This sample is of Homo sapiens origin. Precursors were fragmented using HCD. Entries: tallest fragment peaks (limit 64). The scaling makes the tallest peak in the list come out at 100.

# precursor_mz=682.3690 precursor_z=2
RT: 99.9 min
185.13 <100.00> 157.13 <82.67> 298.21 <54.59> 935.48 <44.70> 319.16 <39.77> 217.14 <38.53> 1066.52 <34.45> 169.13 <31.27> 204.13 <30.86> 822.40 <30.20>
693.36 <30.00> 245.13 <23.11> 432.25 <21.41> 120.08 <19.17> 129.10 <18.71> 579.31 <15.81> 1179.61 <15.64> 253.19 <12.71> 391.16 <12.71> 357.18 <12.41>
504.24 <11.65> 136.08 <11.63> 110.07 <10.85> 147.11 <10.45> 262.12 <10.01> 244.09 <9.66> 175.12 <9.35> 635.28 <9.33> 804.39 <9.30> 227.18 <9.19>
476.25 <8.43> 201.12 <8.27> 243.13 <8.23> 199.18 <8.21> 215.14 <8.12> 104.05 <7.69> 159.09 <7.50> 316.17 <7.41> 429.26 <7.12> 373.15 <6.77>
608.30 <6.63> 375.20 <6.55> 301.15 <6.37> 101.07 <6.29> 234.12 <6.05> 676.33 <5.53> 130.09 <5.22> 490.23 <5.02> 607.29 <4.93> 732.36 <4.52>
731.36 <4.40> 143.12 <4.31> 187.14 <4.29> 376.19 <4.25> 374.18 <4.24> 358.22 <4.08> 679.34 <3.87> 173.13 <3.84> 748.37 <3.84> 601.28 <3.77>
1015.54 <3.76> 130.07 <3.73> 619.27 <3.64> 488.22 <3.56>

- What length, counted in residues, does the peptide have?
  It contains 12 residues.

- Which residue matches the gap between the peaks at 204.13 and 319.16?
  That is a gap of 115.03, so it matches aspartate (D) (residue mass 115.03).

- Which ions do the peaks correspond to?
  147.11 is y(1), 204.13 is y(2), 319.16 is y(3), 432.25 is y(4), 579.31 is y(5), 693.36 is y(6), 822.40 is y(7), 935.48 is y(8), 1066.52 is y(9), 1179.61 is y(10), 185.13 is b(2), 298.21 is b(3), 429.26 is b(4), 129.10 is y(1)-H2O, 130.09 is y(1)-NH3, 301.15 is y(3)-H2O, 676.33 is y(6)-NH3, 804.39 is y(7)-H2O, 157.13 is a(2), 199.18 is int LL-CO, 215.14 is int LE-CO, 217.14 is int LM-CO, 227.18 is int LL, 234.12 is int NF-CO, 243.13 is int LE, 244.09 is int EN, 245.13 is int LM, 262.12 is int NF, 357.18 is int LEN, 358.22 is int LLM, 373.15 is int ENF-H2O, 374.18 is int MLE, 375.20 is int NFI, 391.16 is int ENF, 488.22 is int MLEN, 490.23 is int NFID, 504.24 is int LENF, 104.05 is imm. M, 120.08 is imm. F

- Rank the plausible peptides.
  ALLMLENFIDGK (prob. 99%)

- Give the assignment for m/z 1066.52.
  The m/z 1066.52 peak is y(9), meaning the last 9 residues (MLENFIDGK), charge 1+.

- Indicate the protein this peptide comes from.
  2-aminomuconic semialdehyde dehydrogenase (ALDH8A1, Q9H2A2), residues 6 to 17.

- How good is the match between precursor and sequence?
  The theoretical value, m/z 682.3681, yields a relative error of +1.3 ppm.

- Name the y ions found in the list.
  y1, y2, y3, y4, y5, y6, y7, y8, y9 and y10.